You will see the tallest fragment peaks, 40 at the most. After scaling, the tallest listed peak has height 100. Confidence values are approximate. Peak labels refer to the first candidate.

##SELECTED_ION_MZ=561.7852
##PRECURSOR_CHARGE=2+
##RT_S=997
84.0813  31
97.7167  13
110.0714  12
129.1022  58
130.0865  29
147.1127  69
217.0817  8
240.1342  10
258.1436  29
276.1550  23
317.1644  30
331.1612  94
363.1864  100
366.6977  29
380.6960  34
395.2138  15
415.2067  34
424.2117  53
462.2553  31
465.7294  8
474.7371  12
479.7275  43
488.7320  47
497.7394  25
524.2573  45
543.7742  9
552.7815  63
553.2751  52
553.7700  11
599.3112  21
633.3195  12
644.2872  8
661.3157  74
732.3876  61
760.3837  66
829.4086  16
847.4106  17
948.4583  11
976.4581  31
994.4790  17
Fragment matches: 147.11 (y1) | 276.16 (y2) | 363.19 (y3) | 462.26 (y4) | 599.31 (y5) | 395.21 (b3) | 524.26 (b4) | 661.32 (b5) | 331.16 (b5^2) | 760.38 (b6) | 380.70 (b6^2) | 847.41 (b7) | 424.21 (b7^2) | 976.46 (b8) | 488.73 (b8^2) | 129.10 (y1-H2O) | 130.09 (y1-NH3) | 258.14 (y2-H2O) | 948.46 (y8-H2O) | 644.29 (b5-NH3) | 829.41 (b7-H2O) | 415.21 (b7-H2O^2) | 479.73 (b8-H2O^2) | 633.32 (a5) | 732.39 (a6) | 552.78 (prec-H2O^2) | 553.28 (prec-NH3^2) | 217.08 (internal SE) | 84.08 (K-NH3 immonium) | 110.07 (H immonium)
Match: RTHEHVSEK [secure]
PTMs: none
Molecular formula: C46H75N17O16
Precursor mass error: -1.7 ppm
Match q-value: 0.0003
Precursor neutral mass: 1121.556 Da

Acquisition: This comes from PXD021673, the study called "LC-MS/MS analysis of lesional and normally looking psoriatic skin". Organism(s): Homo sapiens. Sample details: material: healthy skin; clinical group: healthy volunteer. Enzyme used for proteolysis: trypsin. MS instrument: Q Exactive | fragmentation: HCD.